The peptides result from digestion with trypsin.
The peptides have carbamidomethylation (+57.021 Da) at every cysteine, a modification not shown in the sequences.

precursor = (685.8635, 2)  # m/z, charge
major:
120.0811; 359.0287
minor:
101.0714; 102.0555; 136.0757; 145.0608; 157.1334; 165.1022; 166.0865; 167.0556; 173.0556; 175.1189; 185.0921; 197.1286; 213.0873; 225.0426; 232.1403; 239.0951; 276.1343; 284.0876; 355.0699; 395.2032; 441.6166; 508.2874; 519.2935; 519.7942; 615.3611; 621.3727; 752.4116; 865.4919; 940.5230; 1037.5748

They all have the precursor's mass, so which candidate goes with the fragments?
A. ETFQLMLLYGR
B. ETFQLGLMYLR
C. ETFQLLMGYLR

The peptide is ETFQLMLLYGR (A). The b and y ion matches total 7 for A, 3 for B and 4 for C.

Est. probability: 99%
Marked peaks:
101.0714 Q immonium
102.0555 a1
120.0811 F immonium
136.0757 Y immonium
175.1189 y1
213.0873 b2-H2O
232.1403 y2
276.1343 FQ internal
395.2032 y3
508.2874 y4
621.3727 y5
752.4116 y6
865.4919 y7